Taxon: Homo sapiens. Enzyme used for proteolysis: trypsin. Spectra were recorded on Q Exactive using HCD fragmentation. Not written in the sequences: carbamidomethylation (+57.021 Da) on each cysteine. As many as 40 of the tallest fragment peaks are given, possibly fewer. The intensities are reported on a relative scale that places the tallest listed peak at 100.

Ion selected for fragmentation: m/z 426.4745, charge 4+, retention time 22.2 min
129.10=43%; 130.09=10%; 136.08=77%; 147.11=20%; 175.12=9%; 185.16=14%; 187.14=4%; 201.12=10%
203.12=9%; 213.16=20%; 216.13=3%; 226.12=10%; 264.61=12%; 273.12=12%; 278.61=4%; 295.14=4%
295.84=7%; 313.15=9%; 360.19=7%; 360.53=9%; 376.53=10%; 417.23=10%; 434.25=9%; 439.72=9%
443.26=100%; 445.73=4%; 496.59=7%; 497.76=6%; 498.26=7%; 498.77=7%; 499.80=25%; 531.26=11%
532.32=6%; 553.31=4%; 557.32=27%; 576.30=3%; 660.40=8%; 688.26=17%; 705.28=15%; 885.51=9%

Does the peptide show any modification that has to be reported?
Negative.

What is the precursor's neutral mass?
1701.869 Da, which is the difference m/z − 1.00728 multiplied by 4.

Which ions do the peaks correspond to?
m/z 147.11: y1
m/z 532.32: y4
m/z 660.40: y5
m/z 885.51: y7
m/z 443.26: y7^2+
m/z 295.84: y7^3+
m/z 499.80: y8^2+
m/z 557.32: y9^2+
m/z 313.15: b3
m/z 705.28: b6
m/z 129.10: y1-18
m/z 130.09: y1-17
m/z 434.25: y7-18^2+
m/z 295.14: b3-18
m/z 688.26: b6-17
m/z 226.12: internal PQ
m/z 136.08: Imm-Y

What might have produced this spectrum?
PSQNYDLPQKKQEK [very high]

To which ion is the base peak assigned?
m/z 443.26 corresponds to y7^2+, i.e. the last 7 residues (PQKKQEK), charge 2+.

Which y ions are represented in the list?
y1, y4, y5, y7, y8 and y9.

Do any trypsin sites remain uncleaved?
After K10 and K11; 2 in total.

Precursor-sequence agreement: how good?
The computed m/z is 426.4744; the error is therefore +0.2 ppm.